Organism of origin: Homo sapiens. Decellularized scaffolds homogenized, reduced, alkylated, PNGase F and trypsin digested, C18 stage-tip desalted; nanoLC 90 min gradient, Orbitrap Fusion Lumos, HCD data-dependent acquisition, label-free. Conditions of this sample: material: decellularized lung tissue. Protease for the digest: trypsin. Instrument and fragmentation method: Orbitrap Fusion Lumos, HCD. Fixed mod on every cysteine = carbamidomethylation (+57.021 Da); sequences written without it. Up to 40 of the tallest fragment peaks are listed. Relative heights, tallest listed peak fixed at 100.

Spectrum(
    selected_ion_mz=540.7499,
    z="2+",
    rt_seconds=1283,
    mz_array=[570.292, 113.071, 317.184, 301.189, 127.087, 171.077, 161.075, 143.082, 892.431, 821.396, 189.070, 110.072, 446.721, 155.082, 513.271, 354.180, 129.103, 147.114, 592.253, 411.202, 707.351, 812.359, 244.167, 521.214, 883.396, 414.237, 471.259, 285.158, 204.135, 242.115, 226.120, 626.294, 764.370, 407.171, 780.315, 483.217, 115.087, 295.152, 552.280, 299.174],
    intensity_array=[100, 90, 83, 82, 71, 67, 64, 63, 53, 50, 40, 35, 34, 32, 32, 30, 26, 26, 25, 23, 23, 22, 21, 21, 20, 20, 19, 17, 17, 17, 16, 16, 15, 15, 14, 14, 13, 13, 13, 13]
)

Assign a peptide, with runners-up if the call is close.
GMAGGHGPDGPK [high]

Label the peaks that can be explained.
110.07 imm(H); 127.09 int GP-CO; 129.10 y(1)-H2O; 147.11 y(1); 155.08 int GP; 161.08 a(2); 189.07 b(2); 244.17 y(2); 301.19 y(3); 354.18 y(7)++; 407.17 int HGPD; 411.20 y(9)++; 446.72 y(10)++; 513.27 y(5); 552.28 y(6)-H2O; 570.29 y(6); 707.35 y(7); 764.37 y(8); 780.32 b(9); 821.40 y(9); 892.43 y(10)

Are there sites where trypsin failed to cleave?
Zero.

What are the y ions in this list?
y1, y2, y3, y5, y6, y7, y8, y9 and y10.